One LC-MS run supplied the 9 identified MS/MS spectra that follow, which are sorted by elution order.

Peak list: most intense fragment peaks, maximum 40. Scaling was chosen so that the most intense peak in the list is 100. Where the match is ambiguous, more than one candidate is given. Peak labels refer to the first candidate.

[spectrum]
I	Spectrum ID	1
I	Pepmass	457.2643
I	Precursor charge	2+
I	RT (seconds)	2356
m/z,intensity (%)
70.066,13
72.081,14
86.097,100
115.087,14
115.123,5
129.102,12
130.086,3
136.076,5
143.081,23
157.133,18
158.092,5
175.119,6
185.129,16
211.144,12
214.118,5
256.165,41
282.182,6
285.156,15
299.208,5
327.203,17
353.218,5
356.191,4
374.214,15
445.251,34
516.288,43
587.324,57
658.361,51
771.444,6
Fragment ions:
y1 +R 175.12
y4 +AAG 374.21
y5 +A 445.25
y6 +A 516.29
y7 +A 587.32
y8 +A 658.36
y9 +L 771.44
b2 +AA 143.08
b3 +L 256.17
b4 +A 327.20
y1-NH3 158.09
a2 115.09
a4 299.21
int AL-CO 157.13
int AL 185.13
int AAA 214.12
int AAAA 285.16
L/I immonium 86.10
Peptide call: AALAAAAAAGR
Confidence: 99%
Modified residues: none
Molecular formula: C38H68N14O12
Bond coverage: 7 of 10
Neutral mass: 912.514 Da

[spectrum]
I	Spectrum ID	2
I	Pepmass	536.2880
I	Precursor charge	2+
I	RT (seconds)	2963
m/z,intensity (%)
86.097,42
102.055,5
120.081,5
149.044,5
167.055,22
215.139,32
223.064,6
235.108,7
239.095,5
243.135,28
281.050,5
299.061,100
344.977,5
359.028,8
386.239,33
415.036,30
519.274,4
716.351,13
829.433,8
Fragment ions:
y4 386.24
y7 +SQD 716.35
y8 +L 829.43
b2 +LE 243.14
a2 215.14
L/I immonium 86.10
E immonium 102.06
Peptide call: LELSQDPAAK
Confidence: 90%
Modified residues: none
Molecular formula: C46H78N12O17
Bond coverage: 3 of 9
Protein: Uncharacterized protein (CHLRE_01g004000v5, A0A2K3E4X3)
Neutral mass: 1070.561 Da

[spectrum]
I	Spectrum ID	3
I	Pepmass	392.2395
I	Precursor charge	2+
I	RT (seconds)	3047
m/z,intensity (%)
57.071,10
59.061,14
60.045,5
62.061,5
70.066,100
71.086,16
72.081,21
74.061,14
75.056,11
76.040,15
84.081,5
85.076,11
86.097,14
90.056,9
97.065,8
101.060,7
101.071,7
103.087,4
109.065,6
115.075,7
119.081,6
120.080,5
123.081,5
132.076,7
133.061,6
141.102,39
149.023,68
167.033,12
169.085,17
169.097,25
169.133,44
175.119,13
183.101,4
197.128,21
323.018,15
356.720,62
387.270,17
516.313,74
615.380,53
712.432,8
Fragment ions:
y1 +R 175.12
y3 +LV 387.27
y4 +E 516.31
y5 +V 615.38
y6 +P 712.43
y6++ 356.72
b2 +AP 169.10
a2 141.10
int PV-CO 169.13
int PV 197.13
P immonium 70.07
V immonium 72.08
L/I immonium 86.10
Peptide call: APVELVR
Confidence: 99%
Modified residues: none
Molecular formula: C35H62N10O10
Bond coverage: 5 of 6
Neutral mass: 782.464 Da

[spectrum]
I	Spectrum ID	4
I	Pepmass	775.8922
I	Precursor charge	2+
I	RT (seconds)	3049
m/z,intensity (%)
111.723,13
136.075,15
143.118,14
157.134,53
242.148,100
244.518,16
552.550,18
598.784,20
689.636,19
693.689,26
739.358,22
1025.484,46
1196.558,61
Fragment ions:
y6 739.36
y10 1025.48
y12 +GN 1196.56
y12++ 598.78
b3 +AIG 242.15
a2 157.13
Y immonium 136.08
Peptide call: AIGLGNGSAADKDAYK
Confidence: 90%
Modified residues: none
Molecular formula: C66H107N19O24
Bond coverage: 4 of 15
Neutral mass: 1549.770 Da

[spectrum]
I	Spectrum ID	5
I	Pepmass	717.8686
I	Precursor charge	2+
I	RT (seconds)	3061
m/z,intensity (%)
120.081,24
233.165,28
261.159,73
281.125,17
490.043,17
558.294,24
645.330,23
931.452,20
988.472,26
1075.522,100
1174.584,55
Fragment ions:
y6 558.29
y7 +S 645.33
y10 +GTQ 931.45
y11 +G 988.47
y12 +S 1075.52
y13 +V 1174.58
b2 +IF 261.16
a2 233.17
F immonium 120.08
Peptide call: IFVSGGTQSPGAGTR
Confidence: 90%
Modified residues: none
Molecular formula: C61H99N19O21
Bond coverage: 6 of 14
Protein: Glyoxal or galactose oxidase (CHLRE_06g278252v5, A0A2K3DP98)
Neutral mass: 1433.723 Da

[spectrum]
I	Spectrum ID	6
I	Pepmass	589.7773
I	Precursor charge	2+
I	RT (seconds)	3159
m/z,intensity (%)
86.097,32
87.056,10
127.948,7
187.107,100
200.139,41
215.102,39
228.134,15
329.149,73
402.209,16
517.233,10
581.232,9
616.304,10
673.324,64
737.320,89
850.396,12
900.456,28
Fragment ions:
y5 581.23
y7 +GV 737.32
y8 +L 850.40
b2 +DV 215.10
b3 +N 329.15
y4-CH4SO 402.21
y5-CH4SO 517.23
y6-CH4SO 616.30
y7-CH4SO 673.32
a2 187.11
int NL-CO 200.14
int NL 228.13
L/I immonium 86.10
N immonium 87.06
Peptide call: DVNLGVDM[Oxidation]GSR
Confidence: 90%
Modified residues: oxidation on M8
Molecular formula: C46H79N15O19S
Bond coverage: 4 of 10
Protein: ABC transporter domain-containing protein (CHLRE_01g034950v5, A0A2K3E754)
Neutral mass: 1177.540 Da

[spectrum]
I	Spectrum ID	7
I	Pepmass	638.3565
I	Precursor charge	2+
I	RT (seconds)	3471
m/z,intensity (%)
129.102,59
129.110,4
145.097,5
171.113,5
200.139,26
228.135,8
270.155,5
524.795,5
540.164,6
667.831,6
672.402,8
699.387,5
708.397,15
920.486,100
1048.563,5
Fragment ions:
y6 708.40
y8 +PD 920.49
y9 +K 1048.56
y9++ 524.80
b2 +NL 228.14
a2 200.14
int AV 171.11
Peptide call: NLKPDTVYAVR
Confidence: 90%
Modified residues: none
Molecular formula: C57H94N16O17
Bond coverage: 3 of 10
Neutral mass: 1274.698 Da

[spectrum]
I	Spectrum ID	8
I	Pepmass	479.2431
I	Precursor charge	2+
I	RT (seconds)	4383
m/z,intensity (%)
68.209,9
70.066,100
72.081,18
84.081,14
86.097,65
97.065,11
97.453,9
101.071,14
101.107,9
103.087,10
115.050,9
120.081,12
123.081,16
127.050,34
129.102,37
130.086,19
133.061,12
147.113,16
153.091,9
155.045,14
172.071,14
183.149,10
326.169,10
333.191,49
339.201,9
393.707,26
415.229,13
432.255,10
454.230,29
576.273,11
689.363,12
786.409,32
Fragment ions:
y1 +K 147.11
y2 +W 333.19
y4 +QD 576.27
y5 +L 689.36
y6 +P 786.41
y6++ 393.71
b2 +GN 172.07
y1-H2O 129.10
y1-NH3 130.09
b2-NH3 155.05
int PLQ 339.20
int PLQD 454.23
P immonium 70.07
K-NH3 immonium 84.08
L/I immonium 86.10
Q immonium 101.07
K immonium 101.11
Peptide call: GNPLQDWK
Confidence: 99%
Modified residues: none
Molecular formula: C43H64N12O13
Bond coverage: 5 of 7
Protein: 3'(2'),5'-bisphosphate nucleotidase 1 (CHLRE_08g376100v5, A0A2K3DHQ7)
Neutral mass: 956.472 Da

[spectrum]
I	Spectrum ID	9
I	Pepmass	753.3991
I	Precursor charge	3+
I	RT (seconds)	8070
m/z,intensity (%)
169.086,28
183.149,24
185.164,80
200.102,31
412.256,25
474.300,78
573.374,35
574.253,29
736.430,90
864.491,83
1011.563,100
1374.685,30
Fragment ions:
y4 474.30
y5 +V 573.37
y6 +Y 736.43
y7 +Q 864.49
y8 +F 1011.56
y11 +SEM[Oxidation] 1374.69
b4 412.26
a2 185.16
int QA 200.10
int PLSEM[Oxidation] 574.25
Peptide call: LVQAYVPLSEM[Oxidation]FQYVSVLR
Confidence: 90%
Modified residues: oxidation on M11
Molecular formula: C105H164N24O29S
Bond coverage: 7 of 18
Protein: Elongation factor G, chloroplastic (CHLRE_02g076250v5, A0A2K3E076)
Neutral mass: 2257.175 Da

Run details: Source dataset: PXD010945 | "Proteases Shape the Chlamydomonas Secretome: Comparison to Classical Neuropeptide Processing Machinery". Species of origin: Chlamydomonas reinhardtii. Sample conditions: material: soluble secretome of mating gametes; extract: SDS-PAGE gel slice, tryptic digest. The protease here was trypsin. The spectra were recorded on Orbitrap Fusion.